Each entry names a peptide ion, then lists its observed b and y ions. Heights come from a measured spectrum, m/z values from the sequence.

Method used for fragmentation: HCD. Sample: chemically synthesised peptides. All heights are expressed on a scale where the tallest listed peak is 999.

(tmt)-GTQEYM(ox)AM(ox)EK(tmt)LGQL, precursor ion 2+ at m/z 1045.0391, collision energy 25
<pre>
- moz=287.1917 | h=60 | annotation=b1
- moz=388.2393 | h=120 | annotation=b2
- moz=516.2979 | h=180 | annotation=b3
- moz=645.3405 | h=380 | annotation=b4
- moz=787.5239 | h=310 | annotation=y5
- moz=808.4039 | h=190 | annotation=b5
- moz=830.4098 | h=360 | annotation=b10^2
- moz=886.9518 | h=789 | annotation=b11^2
- moz=915.4625 | h=310 | annotation=b12^2
- moz=916.5665 | h=120 | annotation=y6
- moz=955.4393 | h=150 | annotation=b6
- moz=979.4918 | h=999 | annotation=b13^2
- moz=1026.4763 | h=100 | annotation=b7
- moz=1063.6019 | h=100 | annotation=y7
- moz=1134.6390 | h=100 | annotation=y8
- moz=1173.5117 | h=50 | annotation=b8
- moz=1281.6744 | h=50 | annotation=y9
- moz=1302.5543 | h=90 | annotation=b9
- moz=1444.7378 | h=70 | annotation=y10
- moz=1573.7803 | h=40 | annotation=y11
</pre>

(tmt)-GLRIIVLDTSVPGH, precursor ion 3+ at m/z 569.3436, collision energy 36
<pre>
- moz=156.0768 | h=999 | annotation=y1
- moz=213.0982 | h=210 | annotation=y2
- moz=278.6920 | h=30 | annotation=b3^2
- moz=310.1510 | h=619 | annotation=y3
- moz=391.7761 | h=20 | annotation=b5^2
- moz=409.2194 | h=20 | annotation=y4
- moz=441.3103 | h=50 | annotation=b6^2
- moz=497.8524 | h=60 | annotation=b7^2
- moz=555.3658 | h=440 | annotation=b8^2
- moz=605.8896 | h=230 | annotation=b9^2
- moz=649.4057 | h=579 | annotation=b10^2
- moz=698.9399 | h=130 | annotation=b11^2
- moz=775.9770 | h=40 | annotation=b13^2
- moz=881.6134 | h=20 | annotation=b6
- moz=1109.7244 | h=40 | annotation=b8
- moz=1210.7721 | h=10 | annotation=b9
- moz=1297.8041 | h=70 | annotation=b10
- moz=1396.8726 | h=10 | annotation=b11
</pre>

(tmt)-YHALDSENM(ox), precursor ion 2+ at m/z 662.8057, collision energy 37
<pre>
- moz=166.0532 | h=320 | annotation=y1
- moz=280.0962 | h=230 | annotation=y2
- moz=357.7104 | h=110 | annotation=b4^2
- moz=393.2336 | h=370 | annotation=b1
- moz=415.2239 | h=729 | annotation=b5^2
- moz=458.7399 | h=270 | annotation=b6^2
- moz=523.2612 | h=130 | annotation=b7^2
- moz=530.2924 | h=949 | annotation=b2
- moz=580.2827 | h=40 | annotation=b8^2
- moz=601.3296 | h=999 | annotation=b3
- moz=714.4136 | h=400 | annotation=b4
- moz=829.4406 | h=719 | annotation=b5
- moz=916.4726 | h=130 | annotation=b6
- moz=1045.5151 | h=130 | annotation=b7
- moz=1159.5581 | h=80 | annotation=b8
</pre>

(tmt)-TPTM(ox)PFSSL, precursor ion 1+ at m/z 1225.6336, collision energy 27
<pre>
- moz=331.2179 | h=529 | annotation=b1
- moz=529.3184 | h=230 | annotation=b3
- moz=550.2871 | h=360 | annotation=y5
- moz=676.3537 | h=929 | annotation=b4
- moz=697.3225 | h=80 | annotation=y6
- moz=895.4230 | h=999 | annotation=y8
- moz=920.4749 | h=210 | annotation=b6
- moz=1007.5070 | h=260 | annotation=b7
- moz=1094.5389 | h=200 | annotation=b8
</pre>

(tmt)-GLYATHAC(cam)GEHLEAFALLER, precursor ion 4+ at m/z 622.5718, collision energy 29
<pre>
- moz=175.1190 | h=220 | annotation=y1
- moz=304.1616 | h=60 | annotation=y2
- moz=400.2757 | h=70 | annotation=b2
- moz=417.2456 | h=200 | annotation=y3
- moz=436.7450 | h=210 | annotation=b6^2
- moz=472.2636 | h=160 | annotation=b7^2
- moz=476.2293 | h=969 | annotation=b11^3
- moz=513.9240 | h=230 | annotation=b12^3
- moz=530.3297 | h=390 | annotation=y4
- moz=556.9382 | h=979 | annotation=b13^3
- moz=563.3391 | h=150 | annotation=b3
- moz=580.6172 | h=669 | annotation=b14^3
- moz=580.7896 | h=90 | annotation=b9^2
- moz=584.9544 | h=130 | annotation=y15^3
- moz=601.3668 | h=629 | annotation=y5
- moz=629.6401 | h=80 | annotation=b15^3
- moz=634.3762 | h=310 | annotation=b4
- moz=645.3109 | h=919 | annotation=b10^2
- moz=653.3191 | h=110 | annotation=b16^3
- moz=692.8646 | h=50 | annotation=y12^2
- moz=713.8404 | h=919 | annotation=b11^2
- moz=735.4238 | h=450 | annotation=b5
- moz=748.4352 | h=649 | annotation=y6
- moz=770.3824 | h=70 | annotation=b12^2
- moz=772.8799 | h=160 | annotation=y13^2
- moz=808.3985 | h=330 | annotation=y14^2
- moz=819.4723 | h=839 | annotation=y7
- moz=834.9037 | h=70 | annotation=b13^2
- moz=870.4223 | h=130 | annotation=b14^2
- moz=872.4828 | h=60 | annotation=b6
- moz=876.9279 | h=110 | annotation=y15^2
- moz=948.5149 | h=999 | annotation=y8
- moz=1061.5990 | h=170 | annotation=y9
- moz=1289.6146 | h=70 | annotation=b10
</pre>

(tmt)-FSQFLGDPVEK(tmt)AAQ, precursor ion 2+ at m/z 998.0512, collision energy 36
<pre>
- moz=377.2386 | h=440 | annotation=b1
- moz=464.2707 | h=310 | annotation=b2
- moz=592.3292 | h=509 | annotation=b3
- moz=646.4086 | h=290 | annotation=y4
- moz=739.3976 | h=480 | annotation=b4
- moz=775.4511 | h=180 | annotation=y5
- moz=852.4817 | h=270 | annotation=b5
- moz=853.9796 | h=230 | annotation=b11^2
- moz=874.5195 | h=30 | annotation=y6
- moz=889.4981 | h=220 | annotation=b12^2
- moz=909.5032 | h=120 | annotation=b6
- moz=925.0167 | h=140 | annotation=b13^2
- moz=971.5723 | h=929 | annotation=y7
- moz=1024.5302 | h=999 | annotation=b7
- moz=1086.5992 | h=50 | annotation=y8
- moz=1121.5829 | h=20 | annotation=b8
- moz=1143.6207 | h=150 | annotation=y9
- moz=1220.6512 | h=50 | annotation=b9
- moz=1256.7048 | h=80 | annotation=y10
- moz=1349.6938 | h=60 | annotation=b10
- moz=1403.7732 | h=50 | annotation=y11
- moz=1531.8318 | h=20 | annotation=y12
- moz=1618.8638 | h=30 | annotation=y13
</pre>

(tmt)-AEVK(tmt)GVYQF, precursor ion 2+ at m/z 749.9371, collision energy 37
<pre>
- moz=166.0863 | h=40 | annotation=y1
- moz=294.1448 | h=40 | annotation=y2
- moz=301.2073 | h=250 | annotation=b1
- moz=430.2499 | h=629 | annotation=b2
- moz=443.7917 | h=240 | annotation=b4^2
- moz=457.2082 | h=30 | annotation=y3
- moz=472.3025 | h=609 | annotation=b5^2
- moz=521.8367 | h=999 | annotation=b6^2
- moz=529.3184 | h=370 | annotation=b3
- moz=603.3683 | h=799 | annotation=b7^2
- moz=667.3976 | h=629 | annotation=b8^2
- moz=943.5977 | h=150 | annotation=b5
- moz=970.5559 | h=200 | annotation=y6
- moz=1042.6661 | h=130 | annotation=b6
- moz=1069.6244 | h=130 | annotation=y7
- moz=1198.6670 | h=110 | annotation=y8
- moz=1205.7294 | h=60 | annotation=b7
</pre>

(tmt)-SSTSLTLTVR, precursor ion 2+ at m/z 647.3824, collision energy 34
<pre>
- moz=175.1190 | h=999 | annotation=y1
- moz=274.1874 | h=100 | annotation=y2
- moz=317.2022 | h=260 | annotation=b1
- moz=375.2350 | h=70 | annotation=y3
- moz=404.2343 | h=180 | annotation=b2
- moz=488.3191 | h=60 | annotation=y4
- moz=505.2820 | h=120 | annotation=b3
- moz=589.3668 | h=80 | annotation=y5
- moz=592.3140 | h=290 | annotation=b4
- moz=702.4509 | h=60 | annotation=y6
- moz=705.3980 | h=370 | annotation=b5
- moz=789.4828 | h=130 | annotation=y7
- moz=806.4457 | h=480 | annotation=b6
- moz=890.5306 | h=80 | annotation=y8
- moz=919.5298 | h=170 | annotation=b7
- moz=977.5626 | h=210 | annotation=y9
- moz=1020.5775 | h=190 | annotation=b8
</pre>

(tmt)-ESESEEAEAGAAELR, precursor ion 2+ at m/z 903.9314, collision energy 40
<pre>
- moz=175.1190 | h=859 | annotation=y1
- moz=288.2030 | h=999 | annotation=y2
- moz=359.2128 | h=569 | annotation=b1
- moz=417.2456 | h=70 | annotation=y3
- moz=446.2448 | h=250 | annotation=b2
- moz=488.2827 | h=90 | annotation=y4
- moz=559.3198 | h=70 | annotation=y5
- moz=575.2874 | h=440 | annotation=b3
- moz=616.3413 | h=140 | annotation=y6
- moz=662.3195 | h=260 | annotation=b4
- moz=687.3784 | h=480 | annotation=y7
- moz=791.3621 | h=470 | annotation=b5
- moz=816.4210 | h=80 | annotation=y8
- moz=887.4581 | h=330 | annotation=y9
- moz=920.4047 | h=659 | annotation=b6
- moz=991.4418 | h=380 | annotation=b7
- moz=1016.5007 | h=170 | annotation=y10
- moz=1120.4844 | h=290 | annotation=b8
- moz=1145.5433 | h=80 | annotation=y11
- moz=1191.5215 | h=100 | annotation=b9
- moz=1232.5753 | h=220 | annotation=y12
- moz=1248.5430 | h=150 | annotation=b10
- moz=1319.5801 | h=80 | annotation=b11
- moz=1361.6179 | h=60 | annotation=y13
- moz=1390.6172 | h=40 | annotation=b12
- moz=1448.6499 | h=190 | annotation=y14
- moz=1519.6598 | h=30 | annotation=b13
</pre>

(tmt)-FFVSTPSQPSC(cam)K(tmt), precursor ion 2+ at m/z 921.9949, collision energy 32
<pre>
- moz=376.2757 | h=220 | annotation=y1
- moz=377.2386 | h=400 | annotation=b1
- moz=516.7709 | h=40 | annotation=y7^2
- moz=524.3070 | h=549 | annotation=b2
- moz=536.3064 | h=120 | annotation=y2
- moz=567.2947 | h=20 | annotation=y8^2
- moz=623.3754 | h=500 | annotation=b3
- moz=710.4075 | h=380 | annotation=b4
- moz=720.3912 | h=999 | annotation=y4
- moz=811.4551 | h=480 | annotation=b5
- moz=848.4498 | h=80 | annotation=y5
- moz=935.4818 | h=70 | annotation=y6
- moz=995.5400 | h=60 | annotation=b7
- moz=1032.5345 | h=969 | annotation=y7
- moz=1123.5985 | h=220 | annotation=b8
- moz=1133.5823 | h=180 | annotation=y8
- moz=1220.6143 | h=400 | annotation=y9
- moz=1307.6833 | h=30 | annotation=b10
- moz=1319.6826 | h=150 | annotation=y10
- moz=1466.7511 | h=150 | annotation=y11
- moz=1467.7140 | h=90 | annotation=b11
</pre>

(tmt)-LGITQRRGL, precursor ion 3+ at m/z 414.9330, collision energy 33
<pre>
- moz=132.1019 | h=30 | annotation=y1
- moz=189.1234 | h=20 | annotation=y2
- moz=251.1664 | h=20 | annotation=y4^2
- moz=315.1957 | h=30 | annotation=y5^2
- moz=343.2543 | h=70 | annotation=b1
- moz=345.2245 | h=60 | annotation=y3
- moz=365.7196 | h=10 | annotation=y6^2
- moz=400.2757 | h=999 | annotation=b2
- moz=449.7872 | h=30 | annotation=b6^2
- moz=450.7723 | h=140 | annotation=y8^2
- moz=513.3598 | h=470 | annotation=b3
- moz=527.8378 | h=20 | annotation=b7^2
- moz=614.4075 | h=70 | annotation=b4
- moz=730.4318 | h=10 | annotation=y6
</pre>